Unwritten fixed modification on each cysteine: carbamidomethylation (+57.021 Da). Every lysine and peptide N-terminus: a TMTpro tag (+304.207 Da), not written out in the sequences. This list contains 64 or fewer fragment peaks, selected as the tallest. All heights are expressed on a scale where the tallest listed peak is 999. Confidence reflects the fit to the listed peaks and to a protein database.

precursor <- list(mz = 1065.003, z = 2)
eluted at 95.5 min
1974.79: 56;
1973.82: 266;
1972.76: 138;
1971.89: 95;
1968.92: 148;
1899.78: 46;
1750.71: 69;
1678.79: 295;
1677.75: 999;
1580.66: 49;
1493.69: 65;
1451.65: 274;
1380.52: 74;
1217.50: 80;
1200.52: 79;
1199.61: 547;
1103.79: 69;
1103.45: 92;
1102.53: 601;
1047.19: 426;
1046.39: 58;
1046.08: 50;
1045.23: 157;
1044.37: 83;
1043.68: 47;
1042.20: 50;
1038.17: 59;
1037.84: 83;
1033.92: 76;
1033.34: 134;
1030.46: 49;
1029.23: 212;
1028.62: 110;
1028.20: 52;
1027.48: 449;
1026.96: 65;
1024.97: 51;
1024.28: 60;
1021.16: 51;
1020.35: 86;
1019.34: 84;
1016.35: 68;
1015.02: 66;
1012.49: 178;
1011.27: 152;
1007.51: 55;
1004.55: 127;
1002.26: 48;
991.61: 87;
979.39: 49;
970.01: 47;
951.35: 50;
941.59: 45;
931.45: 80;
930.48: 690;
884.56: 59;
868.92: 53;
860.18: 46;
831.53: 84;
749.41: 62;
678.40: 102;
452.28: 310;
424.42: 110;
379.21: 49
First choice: FPEAYDGDFFAGEFGR
Confidence in the match: 99%
Modifications: only the fixed ones
Calculated mass: 2127.9863 Da
Share of listed intensity explained: 55%
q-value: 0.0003
Precursor neutral mass: 2127.991 Da
Fragment annotation:
- y3, 379.21
- y8, 930.48
- y10, 1102.53
- y11, 1217.50
- y12, 1380.52
- y13, 1451.65
- y14, 1580.66
- y15, 1677.75
- b1, 452.28
- b3, 678.40
- b4, 749.41
- b6, 1027.48
- b8, 1199.61
- b10, 1493.69
- b13, 1750.71
- a1, 424.42
- a5, 884.56
- y8 13C, 931.45
- y10 13C, 1103.45
- y15 13C, 1678.79

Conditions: Taxon: Streptomyces formicae. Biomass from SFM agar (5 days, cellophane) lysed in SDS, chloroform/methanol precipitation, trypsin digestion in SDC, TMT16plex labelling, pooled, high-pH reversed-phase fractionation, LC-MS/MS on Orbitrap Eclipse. Experimental condition: material: whole-cell biomass; medium: SFM agar; time: 5 days growth. The proteins underwent trypsin digestion. The measurements used Orbitrap Eclipse as the mass spectrometer and CID for fragmentation. Fragment tolerance: 0.5 m/z.